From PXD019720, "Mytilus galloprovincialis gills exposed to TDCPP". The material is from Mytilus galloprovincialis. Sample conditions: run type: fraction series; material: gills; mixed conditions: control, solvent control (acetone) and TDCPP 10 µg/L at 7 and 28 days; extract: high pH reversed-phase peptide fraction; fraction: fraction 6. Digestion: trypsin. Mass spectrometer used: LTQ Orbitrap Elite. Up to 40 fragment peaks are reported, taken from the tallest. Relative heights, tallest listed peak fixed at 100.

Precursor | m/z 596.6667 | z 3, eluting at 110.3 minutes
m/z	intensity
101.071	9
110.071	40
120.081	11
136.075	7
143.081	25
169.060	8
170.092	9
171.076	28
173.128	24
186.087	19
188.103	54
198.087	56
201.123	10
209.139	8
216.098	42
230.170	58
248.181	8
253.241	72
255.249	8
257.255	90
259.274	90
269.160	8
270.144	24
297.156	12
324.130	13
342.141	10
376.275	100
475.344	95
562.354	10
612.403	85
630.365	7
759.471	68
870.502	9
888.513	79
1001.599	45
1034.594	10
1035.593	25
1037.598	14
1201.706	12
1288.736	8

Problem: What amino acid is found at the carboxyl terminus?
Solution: That is lysine (K).

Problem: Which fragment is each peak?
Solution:
imm(Q): 101.071
imm(H): 110.071
imm(F): 120.081
int. TV-CO: 173.128
int. GQ: 186.087
a2: 188.103
b2-H2O: 198.087
int. TV: 201.123
b2: 216.098
tag ion: 230.170
b3-H2O: 297.156
y1: 376.275
y2: 475.344
y3: 612.403
y4: 759.471
y5-H2O: 870.502
y5: 888.513
y6: 1001.599
y8: 1201.706
y9: 1288.736

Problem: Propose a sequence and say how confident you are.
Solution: {"NTVGQSSLIEFHVK[TMT6plex]": "99%"}

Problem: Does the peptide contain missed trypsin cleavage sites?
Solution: No site was missed.

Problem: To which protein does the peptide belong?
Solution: Hemicentin (MGAL_10B039176, A0A8B6HCL2), residues 4090 to 4103.

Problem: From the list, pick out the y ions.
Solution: y1, y2, y3, y4, y5, y6, y8 and y9.

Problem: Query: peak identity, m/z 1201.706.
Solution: What appears at m/z 1201.706 is y8, namely the last 8 residues (SLIEFHVK), charge 1+.